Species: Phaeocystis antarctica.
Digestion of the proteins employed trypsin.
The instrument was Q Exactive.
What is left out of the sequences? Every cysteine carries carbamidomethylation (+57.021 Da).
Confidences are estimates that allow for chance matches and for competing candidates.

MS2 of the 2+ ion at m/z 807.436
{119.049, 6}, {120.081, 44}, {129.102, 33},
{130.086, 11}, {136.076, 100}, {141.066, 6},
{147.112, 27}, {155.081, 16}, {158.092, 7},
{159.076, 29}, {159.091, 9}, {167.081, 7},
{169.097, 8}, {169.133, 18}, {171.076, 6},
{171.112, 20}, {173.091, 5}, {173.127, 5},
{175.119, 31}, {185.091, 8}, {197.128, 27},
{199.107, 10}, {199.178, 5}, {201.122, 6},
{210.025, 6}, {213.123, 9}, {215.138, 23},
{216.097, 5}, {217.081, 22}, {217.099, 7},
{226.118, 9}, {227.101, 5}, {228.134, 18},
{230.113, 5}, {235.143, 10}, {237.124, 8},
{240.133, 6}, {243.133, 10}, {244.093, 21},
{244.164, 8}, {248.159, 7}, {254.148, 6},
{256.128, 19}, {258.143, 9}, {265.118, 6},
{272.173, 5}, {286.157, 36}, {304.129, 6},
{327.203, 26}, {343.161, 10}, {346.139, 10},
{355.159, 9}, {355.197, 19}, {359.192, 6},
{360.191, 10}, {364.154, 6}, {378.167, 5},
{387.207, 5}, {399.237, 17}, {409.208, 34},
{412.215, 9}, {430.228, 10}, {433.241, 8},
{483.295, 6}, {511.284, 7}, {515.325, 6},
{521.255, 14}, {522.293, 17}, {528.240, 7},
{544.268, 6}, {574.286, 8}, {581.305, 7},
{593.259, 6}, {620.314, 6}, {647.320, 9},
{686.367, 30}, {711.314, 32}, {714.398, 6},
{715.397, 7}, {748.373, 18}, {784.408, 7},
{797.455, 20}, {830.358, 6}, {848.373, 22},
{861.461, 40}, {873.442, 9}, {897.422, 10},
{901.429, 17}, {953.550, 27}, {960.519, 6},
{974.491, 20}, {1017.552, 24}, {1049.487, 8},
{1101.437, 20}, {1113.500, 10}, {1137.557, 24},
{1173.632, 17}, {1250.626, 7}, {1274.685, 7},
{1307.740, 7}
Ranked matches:
1. LEPTGVGVLQVAAM[Oxidation]GR, secure
Matched intensity: 21% | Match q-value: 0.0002 | Protein: Uncharacterized protein (PANT1444_LOCUS6534, A0A7S0EF01) | Residues: 288-303 | Observed mass: 1612.857 Da | Stretches of unproven order: L1-E2, G5-V6, A12-G15
Peak annotations:
ion	m/z
y1-NH3	158.092
y1	175.119
a2	215.138
b2	243.133
y5	521.255
y6	620.314
y14++	686.367
y7	748.373
y8-CH4SO	797.455
y8	861.461
y10-CH4SO	953.550
y9	960.519
y10	1017.552
y12	1173.632
y13	1274.685
y14-CH4SO	1307.740